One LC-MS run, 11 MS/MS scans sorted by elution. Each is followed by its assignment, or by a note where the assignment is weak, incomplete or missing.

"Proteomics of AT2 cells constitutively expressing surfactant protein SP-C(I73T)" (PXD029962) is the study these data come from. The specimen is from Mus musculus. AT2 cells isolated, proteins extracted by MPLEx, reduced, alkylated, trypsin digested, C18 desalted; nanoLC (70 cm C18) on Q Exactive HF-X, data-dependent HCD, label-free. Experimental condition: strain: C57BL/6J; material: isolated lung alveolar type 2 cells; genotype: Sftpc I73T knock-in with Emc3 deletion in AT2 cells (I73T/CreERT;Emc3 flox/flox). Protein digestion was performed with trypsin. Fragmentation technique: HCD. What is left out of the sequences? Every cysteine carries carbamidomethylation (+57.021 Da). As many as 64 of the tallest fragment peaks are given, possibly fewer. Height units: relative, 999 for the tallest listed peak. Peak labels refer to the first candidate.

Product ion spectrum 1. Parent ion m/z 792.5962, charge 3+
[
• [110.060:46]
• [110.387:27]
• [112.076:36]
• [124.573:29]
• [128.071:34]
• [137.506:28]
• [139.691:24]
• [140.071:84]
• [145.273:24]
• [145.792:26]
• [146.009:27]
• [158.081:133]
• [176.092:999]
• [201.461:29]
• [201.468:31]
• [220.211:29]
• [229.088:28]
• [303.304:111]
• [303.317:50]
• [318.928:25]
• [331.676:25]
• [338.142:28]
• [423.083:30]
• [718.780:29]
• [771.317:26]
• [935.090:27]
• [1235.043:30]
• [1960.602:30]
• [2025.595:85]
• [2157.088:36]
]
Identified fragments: no ion series assigned
Putative peptide: no confident match

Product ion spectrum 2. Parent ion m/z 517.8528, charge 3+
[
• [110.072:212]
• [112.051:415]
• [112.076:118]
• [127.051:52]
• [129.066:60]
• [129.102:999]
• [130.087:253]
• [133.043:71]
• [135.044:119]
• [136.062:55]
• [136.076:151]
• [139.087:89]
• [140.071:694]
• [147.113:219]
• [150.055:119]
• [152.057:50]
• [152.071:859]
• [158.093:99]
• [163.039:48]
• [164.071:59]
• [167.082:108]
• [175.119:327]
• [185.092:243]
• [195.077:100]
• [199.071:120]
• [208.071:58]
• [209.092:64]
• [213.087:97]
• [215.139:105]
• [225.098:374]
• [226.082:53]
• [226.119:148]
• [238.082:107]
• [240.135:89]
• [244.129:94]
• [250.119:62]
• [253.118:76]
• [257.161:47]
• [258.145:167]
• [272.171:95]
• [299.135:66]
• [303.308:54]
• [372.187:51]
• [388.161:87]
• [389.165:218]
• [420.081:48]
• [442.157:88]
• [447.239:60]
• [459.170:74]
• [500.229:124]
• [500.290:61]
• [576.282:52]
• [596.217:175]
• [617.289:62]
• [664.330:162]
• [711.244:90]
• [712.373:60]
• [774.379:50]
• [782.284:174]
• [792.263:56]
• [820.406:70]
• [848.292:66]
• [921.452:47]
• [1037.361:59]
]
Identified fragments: no ion series assigned
Putative peptide: unassigned

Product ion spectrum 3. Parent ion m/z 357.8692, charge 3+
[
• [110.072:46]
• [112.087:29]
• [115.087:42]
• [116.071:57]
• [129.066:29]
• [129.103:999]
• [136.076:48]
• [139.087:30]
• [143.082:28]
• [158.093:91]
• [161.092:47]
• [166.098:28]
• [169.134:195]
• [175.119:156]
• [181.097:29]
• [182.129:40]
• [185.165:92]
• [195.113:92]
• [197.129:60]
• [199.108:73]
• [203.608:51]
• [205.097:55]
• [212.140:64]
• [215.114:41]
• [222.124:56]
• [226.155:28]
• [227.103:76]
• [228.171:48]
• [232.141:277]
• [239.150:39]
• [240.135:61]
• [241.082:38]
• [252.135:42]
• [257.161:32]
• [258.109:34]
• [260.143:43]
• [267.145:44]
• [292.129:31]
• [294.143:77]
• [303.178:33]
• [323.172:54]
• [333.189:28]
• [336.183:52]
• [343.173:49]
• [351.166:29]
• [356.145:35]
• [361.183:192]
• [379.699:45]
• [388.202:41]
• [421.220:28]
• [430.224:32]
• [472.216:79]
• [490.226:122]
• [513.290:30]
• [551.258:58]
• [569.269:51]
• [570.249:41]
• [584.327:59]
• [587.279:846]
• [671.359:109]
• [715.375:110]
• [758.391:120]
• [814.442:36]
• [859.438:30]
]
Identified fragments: no ion series assigned
Putative peptide: no reliable match
Seems to contain ions of: MKQEPVKPEEGR, charge 4, m/z 357.69; its peaks: 175.119 (y(1)) | 232.141 (y(2)) | 260.143 (b(2)) | 361.183 (y(3)) | 388.202 (b(3)) | 490.226 (y(4)) | 587.279 (y(5)) | 715.375 (y(6)) | 814.442 (y(7))

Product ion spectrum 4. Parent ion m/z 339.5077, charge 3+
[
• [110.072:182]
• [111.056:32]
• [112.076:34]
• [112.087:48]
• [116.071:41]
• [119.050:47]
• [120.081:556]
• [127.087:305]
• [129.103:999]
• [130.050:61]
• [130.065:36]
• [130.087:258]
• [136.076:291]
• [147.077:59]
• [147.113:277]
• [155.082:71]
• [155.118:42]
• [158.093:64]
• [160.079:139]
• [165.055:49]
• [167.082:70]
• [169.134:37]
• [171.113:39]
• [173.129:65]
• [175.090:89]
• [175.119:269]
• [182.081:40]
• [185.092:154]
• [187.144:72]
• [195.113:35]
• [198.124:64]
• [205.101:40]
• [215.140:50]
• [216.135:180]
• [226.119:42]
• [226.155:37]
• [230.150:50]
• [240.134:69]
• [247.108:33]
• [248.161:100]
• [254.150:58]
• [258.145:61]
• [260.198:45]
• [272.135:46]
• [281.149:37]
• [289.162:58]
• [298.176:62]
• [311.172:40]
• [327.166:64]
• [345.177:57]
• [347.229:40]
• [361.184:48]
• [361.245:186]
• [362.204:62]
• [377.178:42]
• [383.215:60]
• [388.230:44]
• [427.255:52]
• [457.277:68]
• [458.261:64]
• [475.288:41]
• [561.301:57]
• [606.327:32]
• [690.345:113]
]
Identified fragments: 175.119 (y(1)) | 361.184 (y(3)) | 561.301 (y(5)) | 155.082 (b(2)) | 158.093 (y(1)-NH3) | 272.135 (y(2)-H2O) | 127.087 (a(2)) | 112.087 (imm(R-NH3))
Putative peptide: GPDVSLSADR, 0.40

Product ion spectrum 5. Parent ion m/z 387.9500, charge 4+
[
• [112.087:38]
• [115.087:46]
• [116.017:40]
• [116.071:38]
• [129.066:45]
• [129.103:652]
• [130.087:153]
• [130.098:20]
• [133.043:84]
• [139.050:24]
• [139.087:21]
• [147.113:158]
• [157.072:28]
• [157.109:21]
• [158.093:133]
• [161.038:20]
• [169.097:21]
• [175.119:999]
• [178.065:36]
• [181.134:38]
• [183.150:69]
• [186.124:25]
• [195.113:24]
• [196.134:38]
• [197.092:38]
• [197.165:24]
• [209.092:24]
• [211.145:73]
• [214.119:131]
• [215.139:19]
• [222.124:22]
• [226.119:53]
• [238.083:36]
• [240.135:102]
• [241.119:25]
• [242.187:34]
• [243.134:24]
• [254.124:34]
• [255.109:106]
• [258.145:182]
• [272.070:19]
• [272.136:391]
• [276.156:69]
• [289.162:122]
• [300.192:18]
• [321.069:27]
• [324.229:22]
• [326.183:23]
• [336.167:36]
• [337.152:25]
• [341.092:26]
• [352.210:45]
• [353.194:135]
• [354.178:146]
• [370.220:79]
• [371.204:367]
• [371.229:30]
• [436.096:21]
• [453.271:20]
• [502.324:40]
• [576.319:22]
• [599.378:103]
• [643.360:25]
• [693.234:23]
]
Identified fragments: no ion series assigned
Putative peptide: no reliable match

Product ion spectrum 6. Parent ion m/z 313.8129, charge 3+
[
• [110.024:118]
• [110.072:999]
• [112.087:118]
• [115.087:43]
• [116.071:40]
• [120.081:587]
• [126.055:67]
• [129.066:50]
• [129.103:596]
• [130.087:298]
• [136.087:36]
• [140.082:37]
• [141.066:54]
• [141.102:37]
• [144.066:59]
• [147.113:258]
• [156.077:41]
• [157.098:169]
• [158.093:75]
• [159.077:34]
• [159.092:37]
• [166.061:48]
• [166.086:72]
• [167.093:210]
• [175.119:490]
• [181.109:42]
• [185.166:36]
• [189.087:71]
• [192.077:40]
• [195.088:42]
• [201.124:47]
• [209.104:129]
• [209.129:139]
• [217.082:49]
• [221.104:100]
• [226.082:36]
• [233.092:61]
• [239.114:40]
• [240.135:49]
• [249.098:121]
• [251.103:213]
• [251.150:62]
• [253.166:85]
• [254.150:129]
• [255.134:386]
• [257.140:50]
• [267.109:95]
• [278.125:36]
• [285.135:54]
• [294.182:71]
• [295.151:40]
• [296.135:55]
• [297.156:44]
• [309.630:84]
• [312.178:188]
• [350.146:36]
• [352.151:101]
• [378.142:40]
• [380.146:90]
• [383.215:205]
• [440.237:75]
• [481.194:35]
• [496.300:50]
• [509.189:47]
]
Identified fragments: no ion series assigned
Putative peptide: no reliable match

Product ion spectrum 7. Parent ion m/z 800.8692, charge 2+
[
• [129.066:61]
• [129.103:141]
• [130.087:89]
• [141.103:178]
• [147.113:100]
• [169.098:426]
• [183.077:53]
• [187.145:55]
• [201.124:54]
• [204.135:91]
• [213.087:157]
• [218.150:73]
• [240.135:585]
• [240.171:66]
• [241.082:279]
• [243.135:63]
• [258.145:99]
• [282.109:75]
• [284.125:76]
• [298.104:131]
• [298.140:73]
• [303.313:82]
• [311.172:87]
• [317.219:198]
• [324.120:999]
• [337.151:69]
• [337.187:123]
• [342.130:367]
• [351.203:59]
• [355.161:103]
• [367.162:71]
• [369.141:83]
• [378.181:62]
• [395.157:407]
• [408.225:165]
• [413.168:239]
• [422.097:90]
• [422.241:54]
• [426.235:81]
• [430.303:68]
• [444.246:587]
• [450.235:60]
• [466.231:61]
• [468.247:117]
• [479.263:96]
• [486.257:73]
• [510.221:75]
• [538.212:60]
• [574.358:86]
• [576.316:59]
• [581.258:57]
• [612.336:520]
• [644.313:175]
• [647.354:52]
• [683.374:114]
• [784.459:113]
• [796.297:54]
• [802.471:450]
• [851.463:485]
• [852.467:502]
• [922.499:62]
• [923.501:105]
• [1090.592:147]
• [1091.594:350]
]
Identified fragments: no ion series assigned
Putative peptide: none found

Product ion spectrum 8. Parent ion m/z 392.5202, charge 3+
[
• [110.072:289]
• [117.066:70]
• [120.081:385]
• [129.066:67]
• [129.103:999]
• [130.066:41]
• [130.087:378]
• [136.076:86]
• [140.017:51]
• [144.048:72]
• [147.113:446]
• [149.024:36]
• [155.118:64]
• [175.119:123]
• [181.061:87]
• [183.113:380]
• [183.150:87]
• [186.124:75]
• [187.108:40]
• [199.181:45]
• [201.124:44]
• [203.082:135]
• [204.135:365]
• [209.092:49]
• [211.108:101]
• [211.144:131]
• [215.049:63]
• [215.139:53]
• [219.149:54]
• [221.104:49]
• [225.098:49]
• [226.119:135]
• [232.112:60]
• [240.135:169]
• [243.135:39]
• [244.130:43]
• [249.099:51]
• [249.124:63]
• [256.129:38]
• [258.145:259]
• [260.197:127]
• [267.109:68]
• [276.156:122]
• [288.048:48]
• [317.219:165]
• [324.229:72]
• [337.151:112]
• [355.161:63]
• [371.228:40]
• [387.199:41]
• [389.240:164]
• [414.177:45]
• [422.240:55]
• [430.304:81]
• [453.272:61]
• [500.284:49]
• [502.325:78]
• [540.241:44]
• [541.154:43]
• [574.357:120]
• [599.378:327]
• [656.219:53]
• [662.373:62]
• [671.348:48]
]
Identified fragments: no ion series assigned
Putative peptide: unassigned

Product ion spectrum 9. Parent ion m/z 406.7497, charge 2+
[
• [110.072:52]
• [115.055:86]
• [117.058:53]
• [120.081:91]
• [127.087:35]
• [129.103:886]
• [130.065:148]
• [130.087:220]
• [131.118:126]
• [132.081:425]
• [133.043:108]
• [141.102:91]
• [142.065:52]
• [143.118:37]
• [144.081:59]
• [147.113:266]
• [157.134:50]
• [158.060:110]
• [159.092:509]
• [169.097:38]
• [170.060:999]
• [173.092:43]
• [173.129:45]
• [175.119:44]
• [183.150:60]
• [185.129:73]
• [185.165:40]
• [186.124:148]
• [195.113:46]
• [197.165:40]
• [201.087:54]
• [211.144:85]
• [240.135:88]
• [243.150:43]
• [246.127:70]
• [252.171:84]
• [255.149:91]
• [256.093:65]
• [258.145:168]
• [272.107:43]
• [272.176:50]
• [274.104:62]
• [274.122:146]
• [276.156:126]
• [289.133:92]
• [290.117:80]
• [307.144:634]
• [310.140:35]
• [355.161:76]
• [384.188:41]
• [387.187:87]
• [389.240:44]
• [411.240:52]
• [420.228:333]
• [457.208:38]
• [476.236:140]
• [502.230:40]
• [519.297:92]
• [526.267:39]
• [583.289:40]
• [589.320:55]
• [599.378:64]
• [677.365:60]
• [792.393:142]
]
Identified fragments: no ion series assigned
Putative peptide: no peptide assigned

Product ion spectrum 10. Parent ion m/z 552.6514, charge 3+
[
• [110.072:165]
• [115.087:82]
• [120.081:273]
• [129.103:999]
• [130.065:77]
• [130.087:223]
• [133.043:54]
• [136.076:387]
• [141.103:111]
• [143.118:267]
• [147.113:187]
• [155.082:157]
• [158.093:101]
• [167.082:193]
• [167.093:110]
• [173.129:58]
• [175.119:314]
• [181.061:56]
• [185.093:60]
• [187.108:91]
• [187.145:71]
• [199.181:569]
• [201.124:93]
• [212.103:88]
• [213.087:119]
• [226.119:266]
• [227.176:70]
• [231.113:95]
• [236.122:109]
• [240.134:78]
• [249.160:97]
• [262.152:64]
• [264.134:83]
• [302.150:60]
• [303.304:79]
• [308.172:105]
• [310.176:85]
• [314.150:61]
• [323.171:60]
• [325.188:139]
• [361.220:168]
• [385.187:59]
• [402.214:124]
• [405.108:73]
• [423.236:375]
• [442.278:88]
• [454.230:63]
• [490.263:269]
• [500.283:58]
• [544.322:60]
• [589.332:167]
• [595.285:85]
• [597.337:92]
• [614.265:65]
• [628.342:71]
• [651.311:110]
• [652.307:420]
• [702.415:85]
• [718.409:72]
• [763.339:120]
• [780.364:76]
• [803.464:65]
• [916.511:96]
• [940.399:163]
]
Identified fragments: no ion series assigned
Putative peptide: no peptide assigned

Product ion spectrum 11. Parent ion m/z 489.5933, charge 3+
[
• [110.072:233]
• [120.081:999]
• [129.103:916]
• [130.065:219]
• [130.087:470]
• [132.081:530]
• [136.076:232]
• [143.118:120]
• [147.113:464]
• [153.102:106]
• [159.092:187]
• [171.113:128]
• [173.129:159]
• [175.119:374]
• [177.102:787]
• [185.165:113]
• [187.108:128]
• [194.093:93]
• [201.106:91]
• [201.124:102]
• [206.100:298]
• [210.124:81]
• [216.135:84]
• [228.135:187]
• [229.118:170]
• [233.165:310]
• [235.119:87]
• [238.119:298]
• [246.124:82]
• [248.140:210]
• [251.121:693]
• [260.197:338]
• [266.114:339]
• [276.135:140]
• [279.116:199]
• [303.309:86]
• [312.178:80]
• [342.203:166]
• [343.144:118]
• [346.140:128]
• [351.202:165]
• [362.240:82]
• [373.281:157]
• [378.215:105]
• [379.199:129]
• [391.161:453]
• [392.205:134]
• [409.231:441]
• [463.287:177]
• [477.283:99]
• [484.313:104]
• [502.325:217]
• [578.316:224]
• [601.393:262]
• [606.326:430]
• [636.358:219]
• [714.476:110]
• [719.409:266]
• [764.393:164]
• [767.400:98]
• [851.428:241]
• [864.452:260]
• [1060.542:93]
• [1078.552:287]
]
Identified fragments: no ion series assigned
Putative peptide: no confident match
Seems to contain ions of: MFIGGLSWDTSKK, charge 3, m/z 490.59; its peaks: 147.113 (y(1)) | 279.116 (b(2)) | 362.240 (y(3)) | 463.287 (y(4)) | 578.316 (y(5)) | 764.393 (y(6)) | 851.428 (y(7)) | 1078.552 (y(10))